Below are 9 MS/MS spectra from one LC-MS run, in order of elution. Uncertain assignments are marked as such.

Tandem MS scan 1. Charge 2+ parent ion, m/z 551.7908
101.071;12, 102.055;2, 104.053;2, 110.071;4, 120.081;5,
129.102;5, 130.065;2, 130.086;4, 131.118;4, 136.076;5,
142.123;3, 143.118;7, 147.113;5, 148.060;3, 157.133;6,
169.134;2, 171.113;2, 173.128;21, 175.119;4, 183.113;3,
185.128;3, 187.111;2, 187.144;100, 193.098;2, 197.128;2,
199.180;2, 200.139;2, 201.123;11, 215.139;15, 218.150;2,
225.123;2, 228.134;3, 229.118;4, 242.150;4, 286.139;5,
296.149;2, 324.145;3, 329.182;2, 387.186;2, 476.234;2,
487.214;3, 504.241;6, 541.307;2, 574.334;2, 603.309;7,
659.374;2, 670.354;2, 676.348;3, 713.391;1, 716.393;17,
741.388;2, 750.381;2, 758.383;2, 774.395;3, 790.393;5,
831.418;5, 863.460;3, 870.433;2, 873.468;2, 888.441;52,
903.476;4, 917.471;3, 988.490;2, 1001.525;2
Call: TLGDLVREAE
Chance of being right: 99%
Close rivals: none
What each peak is: [(187.144, "a2"), (888.441, "y8"), (716.393, "y6"), (215.139, "b2"), (201.123, "internal DL-CO"), (603.309, "y5"), (143.118, "internal LG-CO"), (504.241, "y4"), (286.139, "internal LGD"), (831.418, "y7"), (229.118, "internal DL"), (148.060, "y1"), (487.214, "y4-NH3"), (197.128, "b2-H2O"), (171.113, "internal LG"), (102.055, "imm. E"), (387.186, "b4"), (1001.525, "y9"), (870.433, "y8-H2O")]

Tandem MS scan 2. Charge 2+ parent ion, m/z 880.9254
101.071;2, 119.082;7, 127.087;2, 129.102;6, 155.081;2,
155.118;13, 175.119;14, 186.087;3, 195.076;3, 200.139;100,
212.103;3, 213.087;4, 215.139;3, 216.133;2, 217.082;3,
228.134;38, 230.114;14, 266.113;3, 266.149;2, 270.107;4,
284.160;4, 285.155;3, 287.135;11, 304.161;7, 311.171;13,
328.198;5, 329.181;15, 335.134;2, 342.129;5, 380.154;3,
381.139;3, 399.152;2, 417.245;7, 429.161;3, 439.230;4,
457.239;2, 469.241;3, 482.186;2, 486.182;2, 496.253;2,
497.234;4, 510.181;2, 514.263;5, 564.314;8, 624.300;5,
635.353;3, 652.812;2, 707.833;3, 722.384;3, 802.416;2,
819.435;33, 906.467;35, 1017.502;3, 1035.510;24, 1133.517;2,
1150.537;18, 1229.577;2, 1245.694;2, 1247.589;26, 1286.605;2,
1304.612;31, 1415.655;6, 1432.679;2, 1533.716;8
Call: [Carbamidomethyl]-GITQGPDESPSAFLER
Chance of being right: 60%
Close rivals: none
What each peak is: [(200.139, "a2"), (228.134, "b2"), (906.467, "y8"), (819.435, "y7"), (1304.612, "y12"), (1247.589, "y11"), (1035.510, "y9"), (1150.537, "y10"), (329.181, "b3"), (175.119, "y1"), (230.114, "internal TQ"), (311.171, "b3-H2O"), (287.135, "y2-NH3"), (564.314, "y4"), (1533.716, "y14"), (417.245, "y3"), (304.161, "y2"), (1415.655, "y13-NH3"), (624.300, "y11++"), (342.129, "internal PDE"), (514.263, "b5"), (213.087, "internal PD"), (439.230, "b4-H2O"), (497.234, "b5-NH3"), (270.107, "internal GPD"), (635.353, "y5"), (215.139, "internal IT"), (722.384, "y6"), (1017.502, "y9-H2O"), (217.082, "internal ES"), (429.161, "internal PDES"), (212.103, "internal TQ-H2O"), (186.087, "internal QG"), (707.833, "y13-H2O++"), (399.152, "internal GPDE"), (1229.577, "y11-H2O"), (127.087, "internal GP-CO"), (652.812, "y12++"), (1286.605, "y12-H2O"), (101.071, "imm. Q"), (1133.517, "y10-NH3"), (1432.679, "y13"), (496.253, "b5-H2O"), (802.416, "y7-NH3"), (155.081, "internal GP"), (457.239, "b4")]

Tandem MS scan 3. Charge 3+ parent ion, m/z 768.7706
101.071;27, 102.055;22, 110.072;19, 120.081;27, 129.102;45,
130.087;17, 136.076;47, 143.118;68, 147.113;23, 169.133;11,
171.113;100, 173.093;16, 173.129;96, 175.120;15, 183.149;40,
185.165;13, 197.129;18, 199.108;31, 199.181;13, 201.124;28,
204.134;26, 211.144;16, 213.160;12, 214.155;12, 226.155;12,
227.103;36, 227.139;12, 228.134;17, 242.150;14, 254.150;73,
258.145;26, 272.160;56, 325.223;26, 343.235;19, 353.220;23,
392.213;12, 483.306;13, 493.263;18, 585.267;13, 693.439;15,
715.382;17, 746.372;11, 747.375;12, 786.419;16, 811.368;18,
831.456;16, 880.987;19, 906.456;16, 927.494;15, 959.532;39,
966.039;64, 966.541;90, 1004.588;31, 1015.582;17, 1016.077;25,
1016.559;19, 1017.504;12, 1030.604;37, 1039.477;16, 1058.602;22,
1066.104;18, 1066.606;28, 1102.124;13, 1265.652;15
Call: VATVGLVTSTRPDGERVLFVGK with an M+3 precursor
Chance of being right: 90%
Close rivals: none
What each peak is: [(171.113, "b2"), (966.541, "y18++ isotope"), (254.150, "b3-H2O"), (143.118, "a2"), (966.039, "y18++"), (272.160, "b3"), (129.102, "y1-H2O"), (1004.588, "y9"), (1066.606, "y20++ isotope"), (120.081, "imm. F"), (258.145, "internal TVG"), (204.134, "y2"), (1016.077, "y19++ isotope"), (147.113, "y1"), (353.220, "b4-H2O"), (102.055, "imm. E"), (880.987, "y16++"), (1066.104, "y20++"), (1015.582, "y19++"), (130.087, "y1-NH3"), (831.456, "y15++")]

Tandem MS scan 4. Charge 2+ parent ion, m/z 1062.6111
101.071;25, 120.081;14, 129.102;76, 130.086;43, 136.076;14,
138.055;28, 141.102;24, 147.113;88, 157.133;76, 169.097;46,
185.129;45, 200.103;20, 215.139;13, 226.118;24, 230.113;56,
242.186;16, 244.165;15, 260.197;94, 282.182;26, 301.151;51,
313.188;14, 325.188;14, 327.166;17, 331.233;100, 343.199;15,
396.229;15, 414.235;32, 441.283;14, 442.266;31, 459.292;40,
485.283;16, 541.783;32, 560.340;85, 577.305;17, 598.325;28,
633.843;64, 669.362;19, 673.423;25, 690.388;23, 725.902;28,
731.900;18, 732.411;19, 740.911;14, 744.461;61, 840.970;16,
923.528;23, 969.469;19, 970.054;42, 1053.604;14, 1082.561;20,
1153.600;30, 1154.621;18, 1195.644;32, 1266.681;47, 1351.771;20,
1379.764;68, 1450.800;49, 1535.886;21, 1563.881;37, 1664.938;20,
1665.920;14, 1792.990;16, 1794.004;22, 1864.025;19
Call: ALPAGTSAQRAELIALTQALK with an M+1 precursor
Chance of being right: 98%
Close rivals: none
What each peak is: [(331.233, "y3"), (260.197, "y2"), (147.113, "y1"), (560.340, "y5"), (129.102, "y1-H2O"), (157.133, "a2"), (1379.764, "b14"), (633.843, "b13++"), (744.461, "y7"), (230.113, "internal TQ"), (301.151, "internal TQA"), (1450.800, "b15"), (1266.681, "b13"), (169.097, "internal PA"), (185.129, "b2"), (130.086, "y1-NH3"), (970.054, "y19++"), (459.292, "y4"), (1563.881, "b16"), (414.235, "internal ALTQ"), (442.266, "y4-NH3"), (1153.600, "b12"), (598.325, "b7"), (725.902, "b15++"), (282.182, "b3"), (673.423, "y6"), (101.071, "imm. Q"), (226.118, "internal PAG"), (141.102, "internal PA-CO"), (690.388, "b14++"), (1794.004, "b18 isotope"), (1535.886, "a16"), (200.103, "internal AQ"), (1664.938, "b17"), (1351.771, "a14"), (669.362, "b8"), (1864.025, "b19"), (577.305, "b12++"), (327.166, "internal PAGT"), (242.186, "y2-H2O"), (1792.990, "b18"), (343.199, "internal LTQ"), (313.188, "internal QAL"), (325.188, "internal LTQ-H2O"), (441.283, "y4-H2O"), (1053.604, "prec-NH3++"), (215.139, "internal LT")]

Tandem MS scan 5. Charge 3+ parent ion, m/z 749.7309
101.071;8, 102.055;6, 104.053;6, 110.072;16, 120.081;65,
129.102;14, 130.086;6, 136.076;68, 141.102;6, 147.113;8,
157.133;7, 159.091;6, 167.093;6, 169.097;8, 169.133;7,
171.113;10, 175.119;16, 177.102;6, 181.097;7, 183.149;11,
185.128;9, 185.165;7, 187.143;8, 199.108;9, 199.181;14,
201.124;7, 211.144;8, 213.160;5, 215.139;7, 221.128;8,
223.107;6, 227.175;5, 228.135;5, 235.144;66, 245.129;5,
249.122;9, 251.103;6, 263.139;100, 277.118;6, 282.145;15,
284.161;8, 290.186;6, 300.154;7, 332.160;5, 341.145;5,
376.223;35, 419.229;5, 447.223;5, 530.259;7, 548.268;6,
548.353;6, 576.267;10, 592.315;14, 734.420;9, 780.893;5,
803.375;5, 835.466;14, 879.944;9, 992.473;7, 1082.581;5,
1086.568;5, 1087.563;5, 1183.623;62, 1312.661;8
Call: YVIIPTTFEPGH[Carbamidomethyl]TGEFLLR
Chance of being right: 75%
Close rivals: none
What each peak is: [(263.139, "b2"), (136.076, "imm. Y"), (235.144, "a2"), (120.081, "imm. F"), (1183.623, "y10"), (376.223, "b3"), (175.119, "y1"), (110.072, "imm. H"), (282.145, "internal PTT-H2O"), (835.466, "y7"), (592.315, "y10++"), (199.181, "internal II-CO"), (183.149, "internal IP-CO"), (171.113, "internal PT-CO"), (576.267, "internal PTTFE"), (249.122, "internal TF"), (879.944, "y15++"), (199.108, "internal PT"), (734.420, "y6"), (211.144, "internal IP"), (1312.661, "y11"), (221.128, "internal TF-CO"), (181.097, "internal PT-H2O"), (185.165, "internal VI-CO"), (300.154, "internal PTT"), (102.055, "imm. E"), (277.118, "internal FE"), (548.353, "y4"), (447.223, "internal PTTF"), (245.129, "b2-H2O"), (213.160, "internal VI"), (1087.563, "y9 isotope"), (780.893, "y13++"), (227.175, "internal II"), (1086.568, "y9")]

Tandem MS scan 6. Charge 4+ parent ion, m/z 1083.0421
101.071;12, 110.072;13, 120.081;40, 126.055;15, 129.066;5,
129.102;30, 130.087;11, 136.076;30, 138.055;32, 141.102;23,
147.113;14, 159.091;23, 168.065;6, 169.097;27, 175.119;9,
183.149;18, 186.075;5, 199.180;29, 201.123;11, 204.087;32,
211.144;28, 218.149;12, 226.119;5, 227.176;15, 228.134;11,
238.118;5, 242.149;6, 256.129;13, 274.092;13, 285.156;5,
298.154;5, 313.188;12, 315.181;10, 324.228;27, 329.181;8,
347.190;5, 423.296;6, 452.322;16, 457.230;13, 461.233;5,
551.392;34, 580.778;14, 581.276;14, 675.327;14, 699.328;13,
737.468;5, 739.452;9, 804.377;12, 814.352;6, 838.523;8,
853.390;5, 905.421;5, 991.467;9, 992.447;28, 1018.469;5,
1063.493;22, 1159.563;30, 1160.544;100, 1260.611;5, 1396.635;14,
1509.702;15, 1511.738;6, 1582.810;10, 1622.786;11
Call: ILDDLSPHDQFDLISFSSEATTWKPLLVPASTEN[Deamidated]VNEAK
Chance of being right: 80%
Close rivals: ILDDLSPHDQFDLISFSSEATTWKPLLVPASTENVN[Deamidated]EAK (prob. 5%)
The peaks do not settle the modification site.
What each peak is, taking the likeliest candidate: [(1160.544, "y11"), (120.081, "imm. F"), (129.102, "y1-H2O"), (199.180, "a2"), (211.144, "internal PL"), (992.447, "y9"), (324.228, "internal PLL"), (169.097, "internal PA"), (159.091, "imm. W"), (141.102, "internal PA-CO"), (1063.493, "y10"), (183.149, "internal PL-CO"), (452.322, "internal KPLL"), (227.176, "b2"), (1509.702, "b13"), (581.276, "y11++ isotope"), (675.327, "y6"), (580.778, "y11++"), (1396.635, "b12"), (147.113, "y1"), (110.072, "imm. H"), (457.230, "b4"), (256.129, "internal PAS"), (101.071, "imm. Q"), (804.377, "y7"), (218.149, "y2"), (201.123, "y2-NH3"), (130.087, "y1-NH3"), (1622.786, "b14"), (315.181, "internal WK"), (1582.810, "y15"), (329.181, "y3-H2O"), (423.296, "internal PLLV"), (347.190, "y3"), (238.118, "internal PAS-H2O"), (461.233, "y4"), (905.421, "y8")]

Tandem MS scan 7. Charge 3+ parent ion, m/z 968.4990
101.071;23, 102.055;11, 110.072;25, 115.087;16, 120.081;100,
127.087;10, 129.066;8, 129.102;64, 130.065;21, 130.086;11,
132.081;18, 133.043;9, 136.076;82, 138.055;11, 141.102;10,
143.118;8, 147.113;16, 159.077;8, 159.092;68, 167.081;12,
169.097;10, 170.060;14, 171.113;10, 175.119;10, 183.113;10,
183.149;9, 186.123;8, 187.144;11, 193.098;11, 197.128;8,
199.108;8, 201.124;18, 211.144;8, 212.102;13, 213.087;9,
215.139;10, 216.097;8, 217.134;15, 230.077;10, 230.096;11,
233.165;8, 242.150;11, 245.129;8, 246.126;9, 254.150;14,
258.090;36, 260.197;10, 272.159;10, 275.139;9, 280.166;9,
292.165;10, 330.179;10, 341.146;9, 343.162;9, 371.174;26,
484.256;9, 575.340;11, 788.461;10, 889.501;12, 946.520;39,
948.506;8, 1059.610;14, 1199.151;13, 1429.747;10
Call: GYYGLDNEVFLSLPC[Carbamidomethyl]ILGTGGVSEVIK with an M+3 precursor
Chance of being right: 85%
Close rivals: none
What each peak is: [(120.081, "imm. F"), (136.076, "imm. Y"), (129.102, "y1-H2O"), (946.520, "y10"), (371.174, "internal LPC[Carbamidomethyl]"), (147.113, "y1"), (254.150, "internal LGT-H2O"), (1059.610, "y11"), (889.501, "y9"), (130.086, "y1-NH3"), (102.055, "imm. E"), (193.098, "a2"), (575.340, "y5"), (272.159, "internal LGT"), (260.197, "y2"), (484.256, "internal LPC[Carbamidomethyl]I"), (133.043, "imm. C(cam)"), (343.162, "internal LDN"), (216.097, "internal GTG")]

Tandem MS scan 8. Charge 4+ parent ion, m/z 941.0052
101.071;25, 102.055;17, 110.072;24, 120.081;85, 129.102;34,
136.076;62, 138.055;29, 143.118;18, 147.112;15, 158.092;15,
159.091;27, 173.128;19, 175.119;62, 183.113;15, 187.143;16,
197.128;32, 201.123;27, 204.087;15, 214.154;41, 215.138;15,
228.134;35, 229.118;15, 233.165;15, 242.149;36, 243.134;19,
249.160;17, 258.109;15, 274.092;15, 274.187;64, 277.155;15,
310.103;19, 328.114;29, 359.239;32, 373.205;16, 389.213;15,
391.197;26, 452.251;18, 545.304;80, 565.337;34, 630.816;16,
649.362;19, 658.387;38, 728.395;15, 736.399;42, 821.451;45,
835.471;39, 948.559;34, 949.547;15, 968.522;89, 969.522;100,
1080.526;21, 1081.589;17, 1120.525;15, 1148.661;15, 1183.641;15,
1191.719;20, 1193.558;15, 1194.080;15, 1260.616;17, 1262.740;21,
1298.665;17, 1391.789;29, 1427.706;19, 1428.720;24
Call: GTLTLC[Carbamidomethyl]PYHSDRQLMSQVAVAGLLTVLVSFLDVR with an M+1 precursor
Chance of being right: 60%
Close rivals: GTLTLC[Carbamidomethyl]PYHSDRQLMSQ[Deamidated]VAVAGLLTVLVSFLDVR (prob. 15%); GTLTLC[Carbamidomethyl]PYHSDRQ[Deamidated]LMSQVAVAGLLTVLVSFLDVR (prob. 15%)
Either deamidation, or the instrument picked a heavier isotope.
What each peak is, taking the likeliest candidate: [(120.081, "imm. F"), (274.187, "y2"), (175.119, "y1"), (136.076, "imm. Y"), (736.399, "y6"), (835.471, "y7"), (242.149, "internal AVA"), (228.134, "internal VAG"), (948.559, "y8"), (101.071, "imm. Q"), (110.072, "imm. H"), (649.362, "y5"), (373.205, "b4"), (158.092, "y1-NH3"), (389.213, "y3"), (1148.661, "y10")]

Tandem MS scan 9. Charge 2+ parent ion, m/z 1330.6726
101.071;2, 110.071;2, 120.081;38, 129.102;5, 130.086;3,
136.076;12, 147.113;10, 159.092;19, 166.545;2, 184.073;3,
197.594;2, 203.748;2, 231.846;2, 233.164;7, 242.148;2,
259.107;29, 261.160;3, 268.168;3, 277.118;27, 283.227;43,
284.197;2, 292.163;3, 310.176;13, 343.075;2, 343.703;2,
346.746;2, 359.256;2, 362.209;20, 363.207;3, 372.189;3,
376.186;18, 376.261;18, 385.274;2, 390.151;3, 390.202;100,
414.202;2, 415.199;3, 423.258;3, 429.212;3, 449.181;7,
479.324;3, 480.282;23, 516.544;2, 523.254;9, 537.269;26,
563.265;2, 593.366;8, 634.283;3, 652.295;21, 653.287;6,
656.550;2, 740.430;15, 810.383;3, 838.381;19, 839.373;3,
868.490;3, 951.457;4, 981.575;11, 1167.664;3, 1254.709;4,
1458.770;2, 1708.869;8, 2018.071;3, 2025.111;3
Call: SFIFEWIYN[Deamidated]GFSSVLQFLGLYK with an M+1 precursor
Chance of being right: 90%
Close rivals: none
What each peak is: [(390.202, "internal IFE"), (120.081, "imm. F"), (537.269, "internal FIFE"), (480.282, "y4"), (159.092, "imm. W"), (740.430, "y6"), (310.176, "y2"), (136.076, "imm. Y"), (981.575, "y8"), (147.113, "y1"), (593.366, "y5"), (129.102, "y1-H2O"), (1254.709, "y11"), (429.212, "internal EWI"), (130.086, "y1-NH3"), (868.490, "y7"), (292.163, "y2-H2O"), (810.383, "b6"), (372.189, "internal IFE-H2O"), (423.258, "y3"), (101.071, "imm. Q"), (284.197, "internal LGL")]

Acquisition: Species in the dataset: Homo sapiens and Mus musculus. The sample: strain: Pan02 (pancreatic cancer cell line); material: exosomes from cell culture supernatant; extract: sequential ultracentrifugation, tryptic digest. Digestion: trypsin. Precursors were fragmented using HCD.